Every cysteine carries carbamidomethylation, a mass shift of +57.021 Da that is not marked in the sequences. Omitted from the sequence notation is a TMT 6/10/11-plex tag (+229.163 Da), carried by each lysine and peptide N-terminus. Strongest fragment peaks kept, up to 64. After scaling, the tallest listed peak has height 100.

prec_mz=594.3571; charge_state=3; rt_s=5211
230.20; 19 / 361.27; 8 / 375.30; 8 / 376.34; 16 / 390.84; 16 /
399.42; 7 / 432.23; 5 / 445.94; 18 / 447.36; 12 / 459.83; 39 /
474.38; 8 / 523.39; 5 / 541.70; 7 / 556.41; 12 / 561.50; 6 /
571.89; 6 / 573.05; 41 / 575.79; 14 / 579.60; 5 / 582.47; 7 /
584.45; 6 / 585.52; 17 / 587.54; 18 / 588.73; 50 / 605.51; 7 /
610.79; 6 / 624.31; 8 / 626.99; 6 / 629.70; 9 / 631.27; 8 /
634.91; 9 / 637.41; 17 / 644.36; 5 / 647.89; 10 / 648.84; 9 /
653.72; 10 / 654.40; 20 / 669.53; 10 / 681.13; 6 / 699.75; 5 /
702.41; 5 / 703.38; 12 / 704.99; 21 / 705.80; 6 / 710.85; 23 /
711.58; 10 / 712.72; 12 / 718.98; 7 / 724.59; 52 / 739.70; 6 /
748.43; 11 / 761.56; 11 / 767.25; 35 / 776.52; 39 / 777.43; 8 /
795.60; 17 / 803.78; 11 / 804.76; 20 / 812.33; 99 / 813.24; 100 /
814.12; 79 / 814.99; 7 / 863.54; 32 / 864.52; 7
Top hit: MLSKPENFK
Probability: 99%
PTMs: only the fixed ones; Molecular formula: C73[13C]12H140N15[15N]3O20S; Bond coverage: 7 of 8
Annotated peaks: 588.73 -> precursor-H2O^3+; 573.05 -> b6^2+; 459.83 -> b4^2+; 863.54 -> y5; 710.85 -> y8^2+; 654.40 -> y7^2+; 637.41 -> y3; 376.34 -> y1; 703.38 -> b8^2+; 361.27 -> b1; 474.38 -> b2; 864.52 -> y5 13C; 561.50 -> b3; 432.23 -> y5^2+; 523.39 -> y2

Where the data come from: The sample comes from Homo sapiens. The proteins were cleaved with trypsin. These are CID spectra acquired on Orbitrap Fusion Lumos. Low-resolution MS/MS; allow 0.5 m/z on fragment masses.